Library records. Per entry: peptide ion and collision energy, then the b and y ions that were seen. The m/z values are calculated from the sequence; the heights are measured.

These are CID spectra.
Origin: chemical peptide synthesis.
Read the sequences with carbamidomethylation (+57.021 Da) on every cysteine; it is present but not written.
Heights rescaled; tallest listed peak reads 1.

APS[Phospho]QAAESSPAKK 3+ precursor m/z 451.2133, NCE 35
169.097 = 0.20 <b2>
222.152 = 0.20 <y4(2+)>
265.668 = 0.15 <y5(2+)>
309.184 = 0.45 <y6(2+)>
346.245 = 0.05 <y3>
373.706 = 0.25 <y7(2+)>
409.224 = 0.15 <y8(2+)>
443.298 = 1.00 <y4>
444.743 = 0.40 <y9(2+)>
508.772 = 0.25 <y10(2+)>
530.330 = 0.25 <y5>
535.191 = 0.50 <b5>
592.271 = 0.95 <y11(2+)>
606.228 = 0.30 <b6>
617.362 = 0.55 <y6>
640.798 = 0.25 <y12(2+)>
735.271 = 0.25 <b7>
746.404 = 0.10 <y7>

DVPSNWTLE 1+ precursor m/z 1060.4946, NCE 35
548.271 = 0.03 <y4>
662.314 = 0.02 <y5>
699.310 = 0.19 <b6>
800.357 = 0.10 <b7>
846.399 = 1.00 <y7>
913.441 = 0.34 <b8>

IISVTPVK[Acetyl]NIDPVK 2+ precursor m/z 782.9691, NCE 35
314.207 = 0.02 <b3>
343.234 = 0.08 <y3>
413.276 = 0.03 <b4>
458.261 = 0.08 <y4>
477.785 = 0.06 <y8(2+)>
514.324 = 0.12 <b5>
526.311 = 0.12 <y9(2+)>
576.835 = 0.09 <y10(2+)>
626.369 = 0.02 <y11(2+)>
669.885 = 0.30 <y12(2+)>
685.388 = 0.07 <y6>
710.445 = 0.02 <b7>
726.427 = 0.02 <y13(2+)>
855.493 = 0.04 <y7>
880.550 = 0.02 <b8>
954.562 = 0.02 <y8>
1051.615 = 1.00 <y9>
1107.677 = 0.06 <b10>
1152.662 = 0.50 <y10>
1222.704 = 0.12 <b11>
1251.731 = 0.06 <y11>
1338.763 = 0.16 <y12>
1418.825 = 0.04 <b13>

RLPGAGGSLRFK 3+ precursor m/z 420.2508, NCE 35
135.600 = 0.01 <b2(2+)>
147.113 = 0.10 <y1>
184.126 = 0.03 <b3(2+)>
212.637 = 0.02 <b4(2+)>
225.645 = 0.05 <y3(2+)>
248.156 = 0.15 <b5(2+)>
270.192 = 0.12 <b2>
276.666 = 0.31 <b6(2+)>
282.187 = 0.09 <y4(2+)>
294.181 = 0.10 <y2>
305.177 = 0.20 <b7(2+)>
325.703 = 0.36 <y5(2+)>
348.693 = 0.12 <b8(2+)>
354.214 = 0.52 <y6(2+)>
367.245 = 0.03 <b3>
382.724 = 1.00 <y7(2+)>
405.235 = 0.14 <b9(2+)>
424.267 = 0.33 <b4>
446.754 = 0.03 <y9(2+)>
450.282 = 0.19 <y3>
483.286 = 0.41 <b10(2+)>
495.304 = 0.87 <b5>
552.325 = 0.35 <b6>
556.820 = 0.35 <b11(2+)>
563.366 = 0.35 <y4>
609.347 = 0.21 <b7>
650.398 = 0.23 <y5>
696.379 = 0.09 <b8>
707.420 = 0.18 <y6>
764.441 = 0.16 <y7>

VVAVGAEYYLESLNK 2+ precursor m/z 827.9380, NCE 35
261.156 = 0.05 <y2>
270.181 = 0.12 <b3>
369.250 = 0.12 <b4>
374.240 = 0.07 <y3>
426.271 = 0.06 <b5>
433.735 = 0.01 <y7(2+)>
461.272 = 0.50 <y4>
497.308 = 0.12 <b6>
590.314 = 0.35 <y5>
615.306 = 0.01 <y10(2+)>
626.351 = 0.19 <b7>
643.817 = 0.01 <y11(2+)>
693.351 = 0.23 <y12(2+)>
703.398 = 0.36 <y6>
728.870 = 0.38 <y13(2+)>
778.404 = 0.10 <y14(2+)>
789.414 = 0.24 <b8>
866.462 = 0.41 <y7>
952.477 = 0.24 <b9>
1029.525 = 0.55 <y8>
1065.562 = 0.28 <b10>
1158.568 = 0.42 <y9>
1194.604 = 0.48 <b11>
1229.605 = 0.23 <y10>
1281.636 = 0.10 <b12>
1286.626 = 1.00 <y11>
1385.695 = 0.22 <y12>
1394.720 = 0.06 <b13>
1456.732 = 0.20 <y13>
1508.763 = 0.06 <b14>

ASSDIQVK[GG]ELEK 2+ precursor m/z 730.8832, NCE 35
276.155 = 0.07 <y2>
361.135 = 0.14 <b4>
389.239 = 0.14 <y3>
430.248 = 0.01 <y6(2+)>
472.246 = 0.02 <b8(2+)>
474.219 = 0.18 <b5>
494.277 = 0.04 <y7(2+)>
518.282 = 0.37 <y4>
550.819 = 0.12 <y8(2+)>
602.278 = 0.13 <b6>
608.333 = 0.15 <y9(2+)>
651.849 = 0.48 <y10(2+)>
657.830 = 0.03 <b11(2+)>
695.365 = 0.16 <y11(2+)>
701.346 = 0.29 <b7>
760.420 = 1.00 <y5>
859.488 = 0.72 <y6>
943.484 = 0.19 <b8>
987.547 = 0.87 <y7>
1072.527 = 0.08 <b9>
1100.631 = 0.20 <y8>
1185.611 = 0.12 <b10>
1215.658 = 0.09 <y9>
1302.690 = 0.04 <y10>
1314.654 = 0.18 <b11>

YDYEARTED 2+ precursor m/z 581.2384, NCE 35
263.087 = 0.02 <y2>
279.098 = 0.43 <b2>
364.135 = 0.08 <y3>
399.674 = 0.01 <b6(2+)>
442.161 = 0.47 <b3>
450.198 = 0.04 <b7(2+)>
499.707 = 0.03 <y8(2+)>
514.720 = 0.90 <b8(2+)>
520.236 = 0.31 <y4>
571.203 = 0.16 <b4>
591.273 = 0.61 <y5>
642.241 = 0.12 <b5>
720.316 = 0.56 <y6>
798.342 = 0.39 <b6>
883.379 = 1.00 <y7>
899.389 = 0.10 <b7>
998.406 = 0.13 <y8>
1028.432 = 0.10 <b8>

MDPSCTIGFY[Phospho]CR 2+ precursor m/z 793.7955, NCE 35
335.150 = 0.02 <y2>
578.179 = 0.10 <y3>
591.190 = 0.03 <b5>
622.235 = 0.01 <y9(2+)>
670.762 = 1.00 <y10(2+)>
692.238 = 0.04 <b6>
725.248 = 0.05 <y4>
728.275 = 0.04 <y11(2+)>
782.269 = 0.33 <y5>
805.322 = 0.09 <b7>
862.343 = 0.03 <b8>
895.353 = 0.08 <y6>
996.401 = 0.09 <y7>
1009.412 = 0.05 <b9>
1156.432 = 0.02 <y8>
1252.441 = 0.01 <b10>
1340.516 = 0.01 <y10>

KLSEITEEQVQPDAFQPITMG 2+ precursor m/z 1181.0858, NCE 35
458.261 = 0.01 <b4>
518.264 = 0.19 <y5>
571.345 = 0.04 <b5>
643.335 = 0.05 <b11(2+)>
646.323 = 0.05 <y6>
672.393 = 0.04 <b6>
691.862 = 0.01 <b12(2+)>
749.375 = 0.03 <b13(2+)>
793.391 = 0.03 <y7>
801.435 = 0.05 <b7>
858.428 = 0.01 <b15(2+)>
864.428 = 0.06 <y8>
922.457 = 0.04 <b16(2+)>
930.478 = 0.13 <b8>
970.984 = 0.01 <b17(2+)>
979.455 = 0.01 <y9>
1027.526 = 0.10 <b18(2+)>
1058.536 = 0.10 <b9>
1076.508 = 0.76 <y10>
1078.050 = 0.34 <b19(2+)>
1143.570 = 0.18 <b20(2+)>
1157.605 = 0.46 <b10>
1204.567 = 0.13 <y11>
1285.663 = 1.00 <b11>
1303.635 = 0.04 <y12>
1382.716 = 0.01 <b12>
1431.694 = 0.06 <y13>
1497.743 = 0.05 <b13>
1560.736 = 0.04 <y14>
1568.780 = 0.06 <b14>
1715.849 = 0.10 <b15>
1790.827 = 0.03 <y16>
1843.907 = 0.27 <b16>